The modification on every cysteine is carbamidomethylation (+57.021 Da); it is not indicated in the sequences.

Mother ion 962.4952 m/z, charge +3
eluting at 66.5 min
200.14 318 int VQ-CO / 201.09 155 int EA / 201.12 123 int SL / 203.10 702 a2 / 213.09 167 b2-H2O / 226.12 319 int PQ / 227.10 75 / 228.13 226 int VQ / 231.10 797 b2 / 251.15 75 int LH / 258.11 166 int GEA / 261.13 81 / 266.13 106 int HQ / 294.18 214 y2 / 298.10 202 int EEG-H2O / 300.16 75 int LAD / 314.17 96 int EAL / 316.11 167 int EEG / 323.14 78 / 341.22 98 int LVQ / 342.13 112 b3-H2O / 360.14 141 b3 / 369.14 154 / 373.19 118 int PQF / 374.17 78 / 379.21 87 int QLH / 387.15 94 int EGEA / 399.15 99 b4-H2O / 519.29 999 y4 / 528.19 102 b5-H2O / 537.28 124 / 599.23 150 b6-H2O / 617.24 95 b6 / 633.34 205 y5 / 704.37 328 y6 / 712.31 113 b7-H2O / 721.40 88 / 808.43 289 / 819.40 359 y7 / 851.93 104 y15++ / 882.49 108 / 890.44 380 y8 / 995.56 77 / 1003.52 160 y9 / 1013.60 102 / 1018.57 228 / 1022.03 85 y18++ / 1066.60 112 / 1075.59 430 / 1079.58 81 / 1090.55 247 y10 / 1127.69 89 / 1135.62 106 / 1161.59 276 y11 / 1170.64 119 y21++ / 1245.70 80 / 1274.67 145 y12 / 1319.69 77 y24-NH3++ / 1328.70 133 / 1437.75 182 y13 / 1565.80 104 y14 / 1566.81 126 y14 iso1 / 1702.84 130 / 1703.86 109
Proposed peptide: TEEGEALLVQLHQYLASLADANPQFK (confidence 0.99)
Mods: none; Molecular formula: C129H201N33O42; Monoisotopic mass: 2884.4607 Da; Intensity explained: 77%; Backbone bonds with an ion: 18 of 25; Neutral mass: 2884.464 Da; Residues whose order the peaks leave open: T1-E2, G4-E5, V9-L11, P23-Q24, F25-K26

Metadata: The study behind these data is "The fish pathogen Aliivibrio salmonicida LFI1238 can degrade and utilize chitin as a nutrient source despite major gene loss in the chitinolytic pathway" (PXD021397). The sample was prepared from Aliivibrio salmonicida LFI1238. Sample conditions: strain: LFI1238; medium: minimal medium with 1% beta-chitin as sole carbon source; time: mid-exponential phase. Digestion enzyme: trypsin. Which instrument and fragmentation? Q Exactive and HCD.